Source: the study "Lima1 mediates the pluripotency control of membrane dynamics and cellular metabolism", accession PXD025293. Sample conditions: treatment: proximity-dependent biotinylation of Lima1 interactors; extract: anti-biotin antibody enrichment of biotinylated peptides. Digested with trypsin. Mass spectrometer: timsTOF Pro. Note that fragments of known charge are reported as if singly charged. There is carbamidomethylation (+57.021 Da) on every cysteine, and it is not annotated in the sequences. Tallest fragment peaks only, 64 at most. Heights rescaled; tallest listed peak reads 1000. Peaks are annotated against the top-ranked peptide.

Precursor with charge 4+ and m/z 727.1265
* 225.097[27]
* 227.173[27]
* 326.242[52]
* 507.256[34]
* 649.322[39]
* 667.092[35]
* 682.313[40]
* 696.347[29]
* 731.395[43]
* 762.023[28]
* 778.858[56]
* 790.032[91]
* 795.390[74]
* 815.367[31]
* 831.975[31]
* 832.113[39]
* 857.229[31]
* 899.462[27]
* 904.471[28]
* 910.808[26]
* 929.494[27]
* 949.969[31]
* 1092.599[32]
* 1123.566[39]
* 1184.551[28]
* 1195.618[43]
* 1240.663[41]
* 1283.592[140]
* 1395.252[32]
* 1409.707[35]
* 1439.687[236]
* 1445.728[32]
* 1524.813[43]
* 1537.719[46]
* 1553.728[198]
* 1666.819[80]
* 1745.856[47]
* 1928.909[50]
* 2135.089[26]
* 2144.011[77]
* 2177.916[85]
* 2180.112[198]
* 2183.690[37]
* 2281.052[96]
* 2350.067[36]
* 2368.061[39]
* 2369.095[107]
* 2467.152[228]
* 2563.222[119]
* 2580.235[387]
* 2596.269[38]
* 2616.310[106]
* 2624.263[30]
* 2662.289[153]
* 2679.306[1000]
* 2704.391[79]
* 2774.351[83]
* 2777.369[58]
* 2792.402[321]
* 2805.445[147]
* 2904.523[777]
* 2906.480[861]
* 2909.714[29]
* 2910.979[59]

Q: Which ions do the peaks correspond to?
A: 682.313 = y5; 795.390 = y6; 1123.566 = y9; 1283.592 = y10; 1439.687 = y12; 1553.728 = y13; 1666.819 = y14; 1928.909 = y16; 2144.011 = y18; 2281.052 = y19; 2368.061 = y20; 1184.551 = y20++; 790.032 = y20+++; 2467.152 = y21; 2580.235 = y22; 2679.306 = y23; 2792.402 = y24; 227.173 = b2; 326.242 = b3; 1092.599 = b10; 731.395 = y6-CH4SO; 2350.067 = y20-H2O; 2563.222 = y22-NH3; 2662.289 = y23-NH3; 2774.351 = y24-H2O; 225.097 = int(SH)

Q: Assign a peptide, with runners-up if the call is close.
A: {"ILVLVSHSQDFLNGVCTNIIHM[Oxidation]HNK": "confident"}

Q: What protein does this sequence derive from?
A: ATP-binding cassette sub-family F member 2 (Abcf2, Q99LE6), residues 282 to 306.

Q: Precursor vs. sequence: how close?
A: The m/z calculates to 727.1257, so the error is +1.0 ppm.

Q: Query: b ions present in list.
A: b2, b3 and b10.